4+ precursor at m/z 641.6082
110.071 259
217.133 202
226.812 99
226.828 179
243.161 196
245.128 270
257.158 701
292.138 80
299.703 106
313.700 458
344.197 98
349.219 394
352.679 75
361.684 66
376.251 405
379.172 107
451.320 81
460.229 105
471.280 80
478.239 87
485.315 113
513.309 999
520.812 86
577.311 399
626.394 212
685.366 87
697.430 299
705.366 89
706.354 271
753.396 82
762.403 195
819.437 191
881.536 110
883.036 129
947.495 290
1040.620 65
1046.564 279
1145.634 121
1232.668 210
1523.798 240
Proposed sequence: (+304.21)-AHLAPFVPGHSVVQIEGMLTR
Confidence: confident, 99%
Modifications: a TMTpro tag on the N-terminus; Precursor error: -1.1 ppm; Matched intensity: 87%; Order taken from the database: P5-F6, P8-G9, G17-R21
Labelled peaks:
110.071 259 imm H
217.133 202 PF-CO internal
226.812 99 none
226.828 179 none
243.161 196 none
245.128 270 PF internal
257.158 701 b2++
292.138 80 PGH internal
299.703 106 none
313.700 458 b3++
344.197 98 PFV internal
349.219 394 b4++
352.679 75 none
361.684 66 none
376.251 405 b1
379.172 107 PGHS internal
451.320 81 none
460.229 105 none
471.280 80 b6++
478.239 87 PGHSV internal
485.315 113 a2
513.309 999 b2
520.812 86 b7++
577.311 399 y5
626.394 212 b3
685.366 87 y12++
697.430 299 b4
705.366 89 y13-NH3++
706.354 271 y6
753.396 82 y14-H2O++
762.403 195 y14++
819.437 191 y7
881.536 110 none
883.036 129 none
947.495 290 y8
1040.620 65 b7
1046.564 279 y9
1145.634 121 y10
1232.668 210 y11
1523.798 240 y14

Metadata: The peptides come from proteins digested with trypsin. Instrument: Orbitrap Fusion Lumos.